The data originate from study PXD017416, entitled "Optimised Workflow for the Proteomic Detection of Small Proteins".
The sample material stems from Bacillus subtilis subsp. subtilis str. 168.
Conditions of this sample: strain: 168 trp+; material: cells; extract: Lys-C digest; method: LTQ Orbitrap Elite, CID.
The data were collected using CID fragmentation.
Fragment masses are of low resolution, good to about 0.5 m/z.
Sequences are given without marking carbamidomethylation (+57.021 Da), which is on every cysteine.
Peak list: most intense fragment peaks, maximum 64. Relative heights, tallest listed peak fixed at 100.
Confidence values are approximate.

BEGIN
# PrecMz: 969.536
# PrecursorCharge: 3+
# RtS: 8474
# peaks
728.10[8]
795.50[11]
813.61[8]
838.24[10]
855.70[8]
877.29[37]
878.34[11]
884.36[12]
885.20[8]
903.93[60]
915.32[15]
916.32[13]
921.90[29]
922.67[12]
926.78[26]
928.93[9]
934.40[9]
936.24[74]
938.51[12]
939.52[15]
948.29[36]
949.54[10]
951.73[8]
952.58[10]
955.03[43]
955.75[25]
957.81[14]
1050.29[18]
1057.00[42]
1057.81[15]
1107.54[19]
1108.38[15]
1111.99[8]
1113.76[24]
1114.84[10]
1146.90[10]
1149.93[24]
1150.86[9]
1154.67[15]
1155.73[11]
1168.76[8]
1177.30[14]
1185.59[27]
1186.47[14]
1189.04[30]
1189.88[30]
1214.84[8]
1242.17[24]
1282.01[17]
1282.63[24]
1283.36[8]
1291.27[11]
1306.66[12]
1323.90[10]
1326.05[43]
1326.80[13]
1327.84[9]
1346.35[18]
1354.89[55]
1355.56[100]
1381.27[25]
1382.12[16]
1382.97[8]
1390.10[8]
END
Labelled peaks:
m/z 795.50: y7-H2O
m/z 813.61: y7
m/z 903.93: y24+++
m/z 936.24: y25+++
m/z 1111.99: b20++
m/z 1306.66: b12-NH3
m/z 1354.89: y24++
Possible peptides: {"TPDKSMVAQVEHTIVITKDEPIILTK": "about even, 45%", "TPPELAADIMDRGIVLTGGGALLRNLDK": "less likely, 15%"}
The fragments do not clearly separate these candidates.